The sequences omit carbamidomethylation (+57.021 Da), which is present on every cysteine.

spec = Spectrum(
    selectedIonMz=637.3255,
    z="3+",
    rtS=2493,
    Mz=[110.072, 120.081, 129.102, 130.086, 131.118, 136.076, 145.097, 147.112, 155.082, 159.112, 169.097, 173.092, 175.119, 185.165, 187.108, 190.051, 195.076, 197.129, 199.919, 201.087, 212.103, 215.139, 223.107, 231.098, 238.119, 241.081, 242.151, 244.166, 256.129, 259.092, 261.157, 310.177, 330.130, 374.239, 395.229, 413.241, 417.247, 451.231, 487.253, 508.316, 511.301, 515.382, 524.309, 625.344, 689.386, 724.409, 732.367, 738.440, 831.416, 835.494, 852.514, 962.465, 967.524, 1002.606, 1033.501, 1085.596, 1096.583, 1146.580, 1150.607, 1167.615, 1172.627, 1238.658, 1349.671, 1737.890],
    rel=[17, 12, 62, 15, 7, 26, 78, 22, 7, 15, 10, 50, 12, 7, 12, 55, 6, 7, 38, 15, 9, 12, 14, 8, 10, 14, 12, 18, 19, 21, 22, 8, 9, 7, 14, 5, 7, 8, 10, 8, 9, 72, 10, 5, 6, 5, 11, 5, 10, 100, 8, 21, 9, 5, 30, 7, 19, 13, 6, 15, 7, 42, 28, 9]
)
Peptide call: TAEELQAAEDKVNHLNK - 0.99
Mods: none
Chemical formula: C80H132N24O30
Calculated monoisotopic mass: 1908.9541 Da
Precursor mass error: +0.3 ppm
Bond coverage: 12 of 16
Observed mass: 1908.955 Da
Residues whose order the peaks leave open: T1-A2, E3-Q6
Peak assignments: 147.112 y1, 261.157 y2, 374.239 y3, 511.301 y4, 625.344 y5, 724.409 y6, 852.514 y7, 967.524 y8, 1096.583 y9, 1167.615 y10, 1238.658 y11, 1737.890 y15, 173.092 b2, 129.102 y1-H2O, 130.086 y1-NH3, 835.494 y7-NH3, 1150.607 y10-NH3, 1349.671 y12-NH3, 155.082 b2-H2O, 145.097 a2, 201.087 internal AE, 231.098 internal EE-CO, 241.081 internal EE-H2O, 242.151 internal LQ, 259.092 internal EE, 330.130 internal AEE, 110.072 Imm-H
Probably co-isolated: VSSYPTITLYK/2 at m/z 636.35, with 187.108 b2, 310.177 y2, 524.309 y4, 738.440 y6, 1085.596 y9, 1172.627 y10

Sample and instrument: The material is from Apis mellifera. Protease for the digest: trypsin. The data come from Q Exactive.